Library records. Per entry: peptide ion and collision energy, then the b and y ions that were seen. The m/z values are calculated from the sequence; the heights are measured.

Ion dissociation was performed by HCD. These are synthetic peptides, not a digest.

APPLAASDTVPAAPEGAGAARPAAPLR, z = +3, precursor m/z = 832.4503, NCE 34
(169.097, 47) b2
(175.119, 45) y1
(266.150, 20) b3
(379.234, 23) b4
(450.271, 19) b5
(554.323, 9) y12++
(624.383, 9) y6
(667.370, 8) y14++
(786.934, 100) y17++
(824.415, 16) b9
(836.468, 14) y18++
(886.992, 36) y19++
(944.505, 15) y20++
(988.021, 37) y21++
(1023.540, 41) y22++
(1059.059, 35) y23++
(1164.127, 55) y25++

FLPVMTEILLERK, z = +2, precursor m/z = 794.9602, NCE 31
(147.113, 2) y1
(261.160, 7) b2
(303.214, 3) y2
(358.213, 3) b3
(432.257, 2) y3
(457.281, 2) b4
(545.341, 5) y4
(566.823, 8) y9++
(616.358, 3) y10++
(658.425, 6) y5
(664.884, 100) y11++
(721.426, 3) y12++
(771.509, 7) y6
(900.551, 7) y7
(1001.599, 17) y8
(1132.639, 25) y9
(1231.708, 6) y10
(1328.761, 22) y11

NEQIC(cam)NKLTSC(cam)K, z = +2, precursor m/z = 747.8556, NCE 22
(244.093, 10) b2
(307.143, 14) y2
(372.151, 42) b3
(394.175, 29) y3
(485.235, 29) b4
(495.223, 28) y4
(608.307, 14) y5
(626.313, 100) y10++
(645.266, 8) b5
(690.834, 35) y11++
(736.402, 9) y6
(850.445, 10) y7
(1000.488, 15) b8
(1010.476, 72) y8
(1101.536, 14) b9
(1123.560, 40) y9
(1188.568, 10) b10
(1251.618, 11) y10

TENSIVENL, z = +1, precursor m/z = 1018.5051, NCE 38
(132.102, 3) y1
(231.098, 100) b2
(246.145, 9) y2
(345.140, 32) b3
(375.187, 1) y3
(432.173, 42) b4
(545.257, 3) b5

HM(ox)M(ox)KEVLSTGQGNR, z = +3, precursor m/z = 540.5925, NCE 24
(175.119, 2) y1
(316.659, 7) y6++
(345.141, 7) b5++
(346.183, 12) y3
(360.175, 10) y7++
(394.675, 35) b6++
(416.717, 8) y8++
(451.217, 57) b7++
(474.242, 11) y4
(494.733, 16) b8++
(531.263, 67) y5
(545.257, 13) b9++
(560.232, 5) b4
(573.768, 2) b10++
(632.311, 45) y6
(637.797, 7) b11++
(668.338, 6) y12++
(689.275, 3) b5
(719.343, 100) y7
(741.856, 12) y13++
(788.343, 7) b6
(832.427, 28) y8
(901.427, 7) b7
(931.496, 3) y9

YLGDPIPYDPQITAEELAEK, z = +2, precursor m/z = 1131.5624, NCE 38
(147.113, 19) y1
(276.155, 21) y2
(277.155, 100) b2
(334.176, 33) b3
(347.193, 39) y3
(449.203, 92) b4
(460.277, 30) y4
(546.256, 47) b5
(589.319, 39) y5
(659.340, 27) b6
(718.362, 27) y6
(789.399, 37) y7
(890.447, 67) y8
(1003.531, 27) y9
(1131.589, 15) y10
(1228.642, 90) y11
(1343.669, 18) y12
(1603.785, 26) y14

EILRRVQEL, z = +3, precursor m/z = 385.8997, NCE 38
(132.102, 100) y1
(243.134, 34) b2
(334.714, 27) b5++
(400.741, 20) y6++
(448.277, 35) b7++
(457.283, 35) y7++
(513.825, 10) y8++

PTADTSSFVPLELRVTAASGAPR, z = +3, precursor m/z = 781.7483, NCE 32
(175.119, 14) y1
(199.108, 57) b2
(270.145, 13) b3
(272.172, 6) y2
(343.209, 2) y3
(385.172, 50) b4
(400.230, 2) y4
(486.219, 9) b5
(549.823, 33) y11++
(558.299, 5) y6
(573.251, 7) b6
(629.337, 6) y7
(719.412, 100) y14++
(730.384, 5) y8
(768.946, 34) y15++
(829.453, 6) y9
(842.481, 42) y16++
(885.997, 59) y17++
(906.420, 3) b9
(929.513, 84) y18++
(980.037, 81) y19++
(1037.550, 47) y20++
(1073.069, 90) y21++
(1123.592, 56) y22++

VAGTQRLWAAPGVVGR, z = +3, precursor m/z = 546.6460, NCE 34
(171.113, 15) b2
(175.119, 5) y1
(228.134, 2) b3
(232.140, 3) y2
(292.679, 36) y6++
(307.174, 1) b6++
(328.198, 2) y7++
(331.209, 6) y3
(363.716, 1) y8++
(430.277, 5) y4
(456.756, 3) y9++
(487.299, 26) y5
(492.275, 8) b9++
(527.793, 2) b10++
(584.352, 72) y6
(591.349, 2) y11++
(604.830, 1) b12++
(613.342, 3) b6
(654.365, 1) b13++
(655.378, 18) y12++
(655.389, 18) y7
(705.902, 6) y13++
(726.426, 19) y8
(734.413, 100) y14++
(769.931, 71) y15++
(912.505, 7) y9
(983.542, 7) b9
(1025.589, 3) y10
(1054.579, 11) b10
(1208.653, 1) b12

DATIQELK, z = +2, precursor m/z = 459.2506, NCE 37
(147.113, 79) y1
(187.071, 100) b2
(259.153, 1) y4++
(260.197, 99) y2
(288.119, 27) b3
(315.695, 4) y5++
(366.219, 1) y6++
(389.239, 36) y3
(401.203, 1) b4
(517.298, 77) y4
(529.262, 1) b5
(630.382, 51) y5
(731.430, 37) y6
(802.467, 1) y7

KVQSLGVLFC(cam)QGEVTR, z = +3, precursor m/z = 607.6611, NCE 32
(175.119, 46) y1
(276.167, 24) y2
(375.235, 20) y3
(498.732, 10) y8++
(561.299, 100) y5
(613.367, 11) b6
(689.358, 83) y6
(712.435, 78) b7
(825.519, 77) b8
(849.388, 98) y7
(972.588, 25) b9
(996.457, 48) y8

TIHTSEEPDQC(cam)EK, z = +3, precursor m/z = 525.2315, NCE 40
(147.113, 59) y1
(276.155, 22) y2
(352.198, 80) b3
(388.666, 64) y6++
(436.186, 58) y3
(453.246, 20) b4
(540.278, 19) b5
(564.245, 58) y4
(669.320, 51) b6
(679.272, 84) y5
(680.278, 18) y11++
(776.324, 100) y6
(798.363, 28) b7

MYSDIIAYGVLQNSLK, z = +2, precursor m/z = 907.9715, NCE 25
(147.113, 12) y1
(295.111, 8) b2
(461.272, 12) y4
(497.170, 15) b4
(610.254, 36) b5
(702.414, 16) y6
(723.338, 29) b6
(794.375, 13) b7
(858.504, 77) y8
(957.439, 12) b8
(1021.568, 79) y9
(1092.605, 100) y10
(1205.689, 79) y11